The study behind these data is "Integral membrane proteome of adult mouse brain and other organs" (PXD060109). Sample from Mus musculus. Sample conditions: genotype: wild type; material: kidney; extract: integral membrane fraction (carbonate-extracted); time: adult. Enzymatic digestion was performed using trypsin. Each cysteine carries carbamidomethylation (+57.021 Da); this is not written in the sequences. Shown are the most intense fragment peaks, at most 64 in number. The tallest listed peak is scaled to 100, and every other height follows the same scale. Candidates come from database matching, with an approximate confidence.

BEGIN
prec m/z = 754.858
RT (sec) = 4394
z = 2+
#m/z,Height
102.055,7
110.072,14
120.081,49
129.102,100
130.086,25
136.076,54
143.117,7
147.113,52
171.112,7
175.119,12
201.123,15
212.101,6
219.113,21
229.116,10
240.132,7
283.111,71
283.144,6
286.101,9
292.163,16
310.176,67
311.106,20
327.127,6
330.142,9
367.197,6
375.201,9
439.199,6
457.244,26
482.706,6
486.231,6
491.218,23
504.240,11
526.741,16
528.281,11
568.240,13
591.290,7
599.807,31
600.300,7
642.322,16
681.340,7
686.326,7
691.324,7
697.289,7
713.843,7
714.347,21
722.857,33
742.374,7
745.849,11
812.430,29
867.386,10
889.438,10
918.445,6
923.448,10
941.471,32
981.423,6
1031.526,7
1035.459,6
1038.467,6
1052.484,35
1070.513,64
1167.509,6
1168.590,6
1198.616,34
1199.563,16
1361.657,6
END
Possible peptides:
- M(+15.99)YKEEGLNAFYK (near certain, 99%)
Bonds covered: 10 of 11
Protein match: Solute carrier family 25 member 3 (Slc25a3, Q8VEM8)
Residues: 202-213
Species: Mus musculus
Measured neutral mass: 1507.701 Da
Order not shown by the fragments: G6-L7
Fragment matches: 129.102 y1-H2O, 283.111 a2, 310.176 y2, 1070.513 y9, 136.076 imm(Y), 147.113 y1, 120.081 imm(F), 1052.484 b9, 1198.616 y10, 722.857 prec-CH4SO^2+, 941.471 y8, 599.807 y10^2+, 812.430 y7, 457.244 y3, 130.086 y1-NH3, 491.218 b8^2+, 219.113 internal AF, 311.106 b2, 526.741 b9^2+, 642.322 y5, 292.163 y2-H2O, 568.240 b4, 528.281 y4, 745.849 prec-H2O^2+, 923.448 y8-H2O, 867.386 b7, 375.201 b3-CH4SO, 697.289 b5, 681.340 y11^2+, 102.055 imm(E), 143.117 internal GL-CO, 171.112 internal GL, 591.290 y10-NH3^2+, 1035.459 b9-NH3, 439.199 b3, 482.706 b8-NH3^2+, 1361.657 y11, 981.423 b8